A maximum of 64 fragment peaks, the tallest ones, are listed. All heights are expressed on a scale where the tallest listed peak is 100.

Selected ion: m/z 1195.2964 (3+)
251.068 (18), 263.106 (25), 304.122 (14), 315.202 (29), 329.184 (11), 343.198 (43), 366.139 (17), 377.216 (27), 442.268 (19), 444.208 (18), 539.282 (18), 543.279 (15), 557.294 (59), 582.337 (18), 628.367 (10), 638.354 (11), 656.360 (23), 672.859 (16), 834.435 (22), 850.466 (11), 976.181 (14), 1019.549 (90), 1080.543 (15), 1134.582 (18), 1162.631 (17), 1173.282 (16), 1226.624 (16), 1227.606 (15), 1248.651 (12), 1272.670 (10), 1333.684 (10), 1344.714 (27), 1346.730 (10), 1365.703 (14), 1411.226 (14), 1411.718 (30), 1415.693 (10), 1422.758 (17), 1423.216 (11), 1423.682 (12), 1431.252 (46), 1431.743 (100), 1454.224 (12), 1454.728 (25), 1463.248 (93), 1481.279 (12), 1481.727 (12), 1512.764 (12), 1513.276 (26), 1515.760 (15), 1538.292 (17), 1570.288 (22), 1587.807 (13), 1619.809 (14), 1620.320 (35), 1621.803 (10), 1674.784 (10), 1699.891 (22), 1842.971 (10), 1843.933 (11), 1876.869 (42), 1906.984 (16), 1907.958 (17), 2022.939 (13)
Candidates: {"TGAIVDVPVGEGM[Oxidation]LGRVVDALGNPIDGKGTLADTTR via the M+3 peak": "85%"}
Modifications: oxidation on M13
Calculated mass: 3579.8567 Da
Cleavages seen: 11 of 35
Precursor neutral mass: 3582.867 Da (M+3 peak)
Order taken from the database: T1-I4, P8-D19, A20-L21, G22-N23, P24-I25, G27-K28, G29-D33, T34-R36
Peaks accounted for:
251.068 18 unknown
263.106 25 unknown
304.122 14 unknown
315.202 29 a4+
329.184 11 unknown
343.198 43 b4+
366.139 17 unknown
377.216 27 y3+
442.268 19 b5+
444.208 18 unknown
539.282 18 b6-H2O+
543.279 15 unknown
557.294 59 b6+
582.337 18 unknown
628.367 10 a7+
638.354 11 b7-H2O+
656.360 23 b7+
672.859 16 y13++
834.435 22 y8+
850.466 11 y17++
976.181 14 unknown
1019.549 90 y10+
1080.543 15 unknown
1134.582 18 y11+
1162.631 17 unknown
1173.282 16 unknown
1226.624 16 unknown
1227.606 15 unknown
1248.651 12 unknown
1272.670 10 b26-H2O++
1333.684 10 unknown
1344.714 27 y13+
1346.730 10 unknown
1365.703 14 b28-NH3++
1411.226 14 unknown
1411.718 30 unknown
1415.693 10 unknown
1422.758 17 unknown
1423.216 11 unknown
1423.682 12 unknown
1431.252 46 y29-CH4SO++
1431.743 100 y29-CH4SO++ M+1
1454.224 12 unknown
1454.728 25 y29-NH3++
1463.248 93 y29++
1481.279 12 unknown
1481.727 12 unknown
1512.764 12 y30++
1513.276 26 y30++ M+1
1515.760 15 y15+
1538.292 17 unknown
1570.288 22 y31++
1587.807 13 unknown
1619.809 14 y32++
1620.320 35 y32++ M+1
1621.803 10 unknown
1674.784 10 unknown
1699.891 22 y17+
1842.971 10 unknown
1843.933 11 unknown
1876.869 42 unknown
1906.984 16 unknown
1907.958 17 unknown
2022.939 13 unknown

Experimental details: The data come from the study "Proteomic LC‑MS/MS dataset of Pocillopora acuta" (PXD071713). The sample was obtained from Pocillopora acuta. Recorded for this sample: material: whole larvae (pool of 10); time: planula larva. Proteins were cut into peptides with trypsin. The fragmentation method was HCD, and the measurements were made on Q Exactive HF.